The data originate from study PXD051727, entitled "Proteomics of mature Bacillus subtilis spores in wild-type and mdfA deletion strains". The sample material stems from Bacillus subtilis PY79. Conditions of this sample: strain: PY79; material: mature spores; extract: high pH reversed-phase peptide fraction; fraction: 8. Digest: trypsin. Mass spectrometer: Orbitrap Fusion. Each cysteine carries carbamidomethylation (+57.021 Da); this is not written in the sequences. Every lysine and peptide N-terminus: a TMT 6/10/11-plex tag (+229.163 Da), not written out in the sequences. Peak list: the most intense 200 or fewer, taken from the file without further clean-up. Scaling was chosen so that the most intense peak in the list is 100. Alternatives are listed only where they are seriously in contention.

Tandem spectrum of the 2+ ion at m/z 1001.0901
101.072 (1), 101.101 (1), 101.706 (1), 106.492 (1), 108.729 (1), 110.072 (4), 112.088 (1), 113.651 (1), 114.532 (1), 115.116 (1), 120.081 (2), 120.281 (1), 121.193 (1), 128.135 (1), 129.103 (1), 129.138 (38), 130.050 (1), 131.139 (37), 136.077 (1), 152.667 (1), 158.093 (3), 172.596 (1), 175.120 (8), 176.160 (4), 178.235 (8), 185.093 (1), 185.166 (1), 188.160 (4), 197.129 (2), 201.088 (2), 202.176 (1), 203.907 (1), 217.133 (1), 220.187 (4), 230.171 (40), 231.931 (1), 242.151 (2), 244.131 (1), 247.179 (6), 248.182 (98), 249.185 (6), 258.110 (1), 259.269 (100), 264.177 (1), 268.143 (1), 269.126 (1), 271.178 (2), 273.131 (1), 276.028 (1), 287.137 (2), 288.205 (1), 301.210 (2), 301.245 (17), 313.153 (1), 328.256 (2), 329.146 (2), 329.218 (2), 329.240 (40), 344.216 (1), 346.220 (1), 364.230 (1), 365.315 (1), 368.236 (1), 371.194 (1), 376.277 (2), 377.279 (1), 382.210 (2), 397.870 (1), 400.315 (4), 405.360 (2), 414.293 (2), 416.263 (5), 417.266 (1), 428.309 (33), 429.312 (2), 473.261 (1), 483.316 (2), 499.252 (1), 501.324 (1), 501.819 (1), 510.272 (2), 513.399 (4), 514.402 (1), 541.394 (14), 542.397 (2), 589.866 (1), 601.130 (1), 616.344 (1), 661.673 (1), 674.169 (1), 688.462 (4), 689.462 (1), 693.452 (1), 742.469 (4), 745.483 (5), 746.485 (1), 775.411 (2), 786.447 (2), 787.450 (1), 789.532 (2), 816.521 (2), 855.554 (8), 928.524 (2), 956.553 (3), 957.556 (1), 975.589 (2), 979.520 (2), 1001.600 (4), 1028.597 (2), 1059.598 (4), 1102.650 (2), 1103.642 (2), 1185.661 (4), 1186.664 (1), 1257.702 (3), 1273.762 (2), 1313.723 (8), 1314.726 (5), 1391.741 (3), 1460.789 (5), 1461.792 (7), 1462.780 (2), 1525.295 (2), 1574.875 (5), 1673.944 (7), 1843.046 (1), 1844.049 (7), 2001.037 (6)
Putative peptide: VVIFGAGTAGIGIAEQLR 99%
Chemical formula: C88[13C]4H154N23[15N]O25; Theoretical neutral mass: 2000.1622 Da; Precursor mass error: +1.7 ppm; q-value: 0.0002; Protein: NAD-dependent malic enzyme 3 (malS, O34389); Neutral mass: 2000.166 Da; Order not shown by the fragments: G7-A9, G12-I13, A14-E15
Assignments:
- 101.072: Imm-Q
- 112.088: Imm-R-NH3
- 120.081: Imm-F
- 128.135: reporter ion
- 129.138: reporter ion
- 131.139: reporter ion
- 158.093: y1-NH3+
- 175.120: y1+
- 230.171: tag ion
- 242.151: AGI internal
- 271.178: y2-NH3+
- 287.137: GAGT internal
- 288.205: y2+
- 301.245: a1+
- 329.146: AEQ internal
- 329.240: b1+
- 371.194: EQL internal
- 400.315: a2+
- 416.263: y3+
- 417.266: y3+ M+1
- 428.309: b2+
- 429.312: b2+ M+1
- 513.399: a3+
- 514.402: a3+ M+1
- 541.394: b3+
- 542.397: b3+ M+1
- 616.344: y5+
- 688.462: b4+
- 689.462: b4+ M+1
- 745.483: b5+
- 746.485: b5+ M+1
- 786.447: y7+
- 787.450: y7+ M+1
- 816.521: b6+
- 956.553: y9+
- 957.556: y9+ M+1
- 1102.650: b10+
- 1185.661: y12+
- 1186.664: y12+ M+1
- 1313.723: y14+
- 1314.726: y14+ M+1
- 1460.789: y15+
- 1461.792: y15+ M+1